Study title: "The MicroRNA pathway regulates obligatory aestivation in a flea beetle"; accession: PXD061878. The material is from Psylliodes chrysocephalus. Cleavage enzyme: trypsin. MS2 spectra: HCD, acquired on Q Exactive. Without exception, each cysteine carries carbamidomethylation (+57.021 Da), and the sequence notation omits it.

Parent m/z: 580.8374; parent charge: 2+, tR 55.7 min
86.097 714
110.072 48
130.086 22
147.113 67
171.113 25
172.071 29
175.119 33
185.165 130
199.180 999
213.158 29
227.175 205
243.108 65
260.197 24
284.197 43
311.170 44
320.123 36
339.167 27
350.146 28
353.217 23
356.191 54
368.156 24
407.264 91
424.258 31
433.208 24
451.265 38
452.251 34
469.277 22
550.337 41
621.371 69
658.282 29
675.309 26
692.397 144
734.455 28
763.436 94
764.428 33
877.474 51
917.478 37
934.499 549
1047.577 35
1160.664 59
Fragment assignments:
147.113 y(1)
260.197 y(2)
407.264 y(3)
692.397 y(6)
763.436 y(7)
877.474 y(8)
934.499 y(9)
1047.577 y(10)
227.175 b(2)
284.197 b(3)
469.277 b(5)
130.086 y(1)-NH3
917.478 y(9)-NH3
451.265 b(5)-H2O
452.251 b(5)-NH3
621.371 b(7)-H2O
199.180 a(2)
1160.664 prec
171.113 internal-IG
172.071 internal-GN
243.108 internal-GNA
320.123 internal-GDF
356.191 internal-IGNA
433.208 internal-IGDF
86.097 imm L/I
ID: LIGNAIGDFIK - 99%
Modifications: none | Molecular formula: C54H89N13O15 | Mass error: +0.1 ppm | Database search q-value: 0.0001 | Order not fixed by the main ion series: I6-D8